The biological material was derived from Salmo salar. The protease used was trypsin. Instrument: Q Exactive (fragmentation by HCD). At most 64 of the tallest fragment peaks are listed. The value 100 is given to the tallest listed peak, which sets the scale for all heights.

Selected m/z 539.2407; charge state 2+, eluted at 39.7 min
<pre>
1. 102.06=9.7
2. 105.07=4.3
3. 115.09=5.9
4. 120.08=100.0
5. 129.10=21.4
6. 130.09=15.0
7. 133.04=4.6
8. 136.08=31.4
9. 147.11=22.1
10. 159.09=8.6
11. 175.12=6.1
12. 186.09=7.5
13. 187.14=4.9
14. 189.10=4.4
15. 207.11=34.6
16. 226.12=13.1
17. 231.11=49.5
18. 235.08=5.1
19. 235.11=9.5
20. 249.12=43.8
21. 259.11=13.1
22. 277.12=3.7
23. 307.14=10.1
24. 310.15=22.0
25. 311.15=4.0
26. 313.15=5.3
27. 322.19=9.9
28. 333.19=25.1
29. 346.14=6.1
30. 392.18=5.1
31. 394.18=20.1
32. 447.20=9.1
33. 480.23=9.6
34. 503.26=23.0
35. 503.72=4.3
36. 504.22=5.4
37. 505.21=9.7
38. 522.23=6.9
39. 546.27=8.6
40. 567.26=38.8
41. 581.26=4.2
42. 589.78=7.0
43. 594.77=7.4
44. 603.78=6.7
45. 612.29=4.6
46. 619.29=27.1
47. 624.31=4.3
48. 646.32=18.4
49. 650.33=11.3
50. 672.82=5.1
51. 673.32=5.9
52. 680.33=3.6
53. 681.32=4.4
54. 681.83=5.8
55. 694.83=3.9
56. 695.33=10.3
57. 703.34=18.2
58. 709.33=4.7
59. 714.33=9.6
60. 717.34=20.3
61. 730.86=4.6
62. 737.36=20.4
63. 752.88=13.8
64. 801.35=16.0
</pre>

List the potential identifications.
{"EFSFSM[Oxidation]WK": "near certain, 99%"}

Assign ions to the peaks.
a1+ 102.06 | Imm-F 120.08 | y1-H2O+ 129.10 | y1-NH3+ 130.09 | y1+ 147.11 | Imm-W 159.09 | a2+ 249.12 | b2-H2O+ 259.11 | b2+ 277.12 | y2+ 333.19 | b3-H2O+ 346.14 | y6-H2O++ 392.18 | y3+ 480.23 | y4-CH4SO+ 503.26 | y4+ 567.26 | y5-CH4SO+ 650.33 | y5+ 714.33 | y6-CH4SO+ 737.36 | y6+ 801.35